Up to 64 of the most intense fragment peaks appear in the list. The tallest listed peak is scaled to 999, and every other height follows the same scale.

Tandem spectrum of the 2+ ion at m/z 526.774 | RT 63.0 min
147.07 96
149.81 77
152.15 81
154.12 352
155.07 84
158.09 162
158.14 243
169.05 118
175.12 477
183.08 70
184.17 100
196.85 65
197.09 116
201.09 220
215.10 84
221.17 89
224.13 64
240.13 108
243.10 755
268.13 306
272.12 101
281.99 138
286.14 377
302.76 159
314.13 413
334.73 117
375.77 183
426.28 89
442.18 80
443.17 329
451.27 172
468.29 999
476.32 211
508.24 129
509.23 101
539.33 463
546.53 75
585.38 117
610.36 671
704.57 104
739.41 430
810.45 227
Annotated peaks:
- 175.12: y1
- 468.29: y4
- 539.33: y5
- 610.36: y6
- 739.41: y7
- 810.45: y8
- 243.10: b2
- 314.13: b3
- 443.17: b4
- 158.09: y1-NH3
- 451.27: y4-NH3
- 215.10: a2
- 286.14: a3
- 183.08: internal-EA-H2O
- 201.09: internal-EA
- 240.13: internal-AAP
- 272.12: internal-AEA
First choice: (ac)-AEAEAAPPVR (prob. 0.99)
PTMs: acetylation on the N-terminus
Share of listed intensity explained: 65%
Cleavages seen: 6 of 9
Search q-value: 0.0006
Protein: SUI1 domain-containing protein (CHLRE_07g353550v5, A0A2K3DLH8)
Protein positions: 2-11
Precursor neutral mass: 1051.533 Da
Order taken from the database: A1-E2, P7-V9

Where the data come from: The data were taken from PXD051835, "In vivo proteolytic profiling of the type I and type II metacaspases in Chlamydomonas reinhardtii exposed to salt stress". Sample: Chlamydomonas reinhardtii. Peptides were produced with trypsin as the protease. Acquisition: HCD on Q Exactive HF.